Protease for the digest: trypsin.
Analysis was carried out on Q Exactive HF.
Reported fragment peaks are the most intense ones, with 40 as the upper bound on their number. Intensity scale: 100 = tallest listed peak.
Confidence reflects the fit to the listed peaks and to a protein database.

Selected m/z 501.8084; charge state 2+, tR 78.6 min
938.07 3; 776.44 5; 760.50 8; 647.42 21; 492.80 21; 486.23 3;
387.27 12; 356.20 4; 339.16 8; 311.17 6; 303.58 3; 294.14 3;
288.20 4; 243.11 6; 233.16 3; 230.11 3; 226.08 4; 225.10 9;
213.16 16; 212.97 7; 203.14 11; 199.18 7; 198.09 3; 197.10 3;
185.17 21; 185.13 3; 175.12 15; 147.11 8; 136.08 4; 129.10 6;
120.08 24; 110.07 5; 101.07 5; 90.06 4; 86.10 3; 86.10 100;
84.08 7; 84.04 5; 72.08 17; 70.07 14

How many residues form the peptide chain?
8 residues long.

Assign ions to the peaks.
ion	m/z
y1+	175.12
y2+	288.20
y3+	387.27
y5+	647.42
y6+	760.50
b2+	243.11
b2-H2O+	225.10
b2-NH3+	226.08
b3-NH3+	339.16
b4-NH3+	486.23
a1+	101.07
precursor-H2O++	492.80
LV-CO internal	185.17
LV internal	213.16
Imm-V	72.08
Imm-Q-NH3	84.04
Imm-L/I	86.10
Imm-F	120.08

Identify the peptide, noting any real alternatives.
QNIFLVLR
Confidence in the match: near certain, 99%
Also possible: nothing close

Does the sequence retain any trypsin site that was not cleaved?
No, none.